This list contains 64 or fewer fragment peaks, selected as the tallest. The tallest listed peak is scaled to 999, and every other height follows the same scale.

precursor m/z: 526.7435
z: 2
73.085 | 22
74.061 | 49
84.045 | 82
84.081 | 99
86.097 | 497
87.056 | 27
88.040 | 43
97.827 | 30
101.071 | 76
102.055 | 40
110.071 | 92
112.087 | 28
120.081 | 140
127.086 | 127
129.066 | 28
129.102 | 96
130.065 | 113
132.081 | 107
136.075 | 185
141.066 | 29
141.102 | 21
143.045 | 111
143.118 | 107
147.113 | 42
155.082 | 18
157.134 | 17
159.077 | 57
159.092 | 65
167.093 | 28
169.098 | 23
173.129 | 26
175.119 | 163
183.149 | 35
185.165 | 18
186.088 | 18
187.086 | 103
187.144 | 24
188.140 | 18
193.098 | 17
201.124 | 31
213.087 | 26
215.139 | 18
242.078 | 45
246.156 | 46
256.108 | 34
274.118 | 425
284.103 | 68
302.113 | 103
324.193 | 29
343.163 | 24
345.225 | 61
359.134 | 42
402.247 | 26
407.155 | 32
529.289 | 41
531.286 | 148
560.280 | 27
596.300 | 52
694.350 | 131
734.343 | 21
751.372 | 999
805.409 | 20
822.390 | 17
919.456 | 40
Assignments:
m/z 175.119: y1
m/z 246.156: y2
m/z 345.225: y3
m/z 531.286: y4
m/z 694.350: y5
m/z 751.372: y6
m/z 302.113: b2
m/z 359.134: b3
m/z 734.343: y6-NH3
m/z 284.103: b2-H2O
m/z 88.040: a1
m/z 274.118: a2
m/z 407.155: internal-GYE[Carbamidomethyl]
m/z 112.087: imm R-NH3
m/z 136.075: imm Y
m/z 159.092: imm W
What it could be:
#1 DWGYE[Carbamidomethyl]VAR - more likely than not

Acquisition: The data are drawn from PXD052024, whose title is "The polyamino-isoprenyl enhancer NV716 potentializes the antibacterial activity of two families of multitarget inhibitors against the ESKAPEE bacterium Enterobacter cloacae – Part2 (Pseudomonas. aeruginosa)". Origin (species): Pseudomonas aeruginosa BWHPSA046. Sample details: strain: PAO1; material: total cell lysate; extract: streptavidin enrichment of desthiobiotin-clicked proteins. Digestion: trypsin. Instrument of acquisition: Q Exactive Plus. Fragment peaks have been charge-reduced to 1+ wherever their charge could be determined.